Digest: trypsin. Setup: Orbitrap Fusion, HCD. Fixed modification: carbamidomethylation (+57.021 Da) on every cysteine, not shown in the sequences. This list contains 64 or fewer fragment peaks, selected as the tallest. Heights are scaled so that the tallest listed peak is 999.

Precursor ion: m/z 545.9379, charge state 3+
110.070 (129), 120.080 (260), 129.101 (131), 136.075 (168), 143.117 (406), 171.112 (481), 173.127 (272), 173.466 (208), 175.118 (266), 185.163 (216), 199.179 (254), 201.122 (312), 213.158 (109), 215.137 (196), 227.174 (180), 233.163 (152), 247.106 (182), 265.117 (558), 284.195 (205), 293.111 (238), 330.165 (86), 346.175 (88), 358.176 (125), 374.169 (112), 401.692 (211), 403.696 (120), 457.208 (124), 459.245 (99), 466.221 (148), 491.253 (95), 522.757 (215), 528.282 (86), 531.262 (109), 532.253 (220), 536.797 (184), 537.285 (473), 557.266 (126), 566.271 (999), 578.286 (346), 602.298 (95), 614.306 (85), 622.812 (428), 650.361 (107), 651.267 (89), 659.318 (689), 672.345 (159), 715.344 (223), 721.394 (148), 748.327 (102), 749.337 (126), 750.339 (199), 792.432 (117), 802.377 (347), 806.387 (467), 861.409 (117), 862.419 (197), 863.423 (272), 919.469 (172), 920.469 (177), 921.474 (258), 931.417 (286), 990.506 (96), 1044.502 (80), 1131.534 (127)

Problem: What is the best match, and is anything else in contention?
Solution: EYVISLESHSTQSR
Estimated confidence: very strong

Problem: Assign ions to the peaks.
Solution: 110.070: imm(H); 136.075: imm(Y); 173.127: internal-IS-28; 175.118: y1; 185.163: internal-VI-28; 201.122: internal-IS; 213.158: internal-VI; 265.117: a2; 293.111: b2; 330.165: internal-SLE; 358.176: y6^2+; 374.169: b3-18; 401.692: y7^2+; 457.208: y8-18^2+; 491.253: y4; 522.757: y9^2+; 557.266: y10-18^2+; 566.271: y10^2+; 578.286: y5; 622.812: y11^2+; 672.345: y12^2+; 715.344: y6; 802.377: y7; 931.417: y8; 1044.502: y9; 1131.534: y10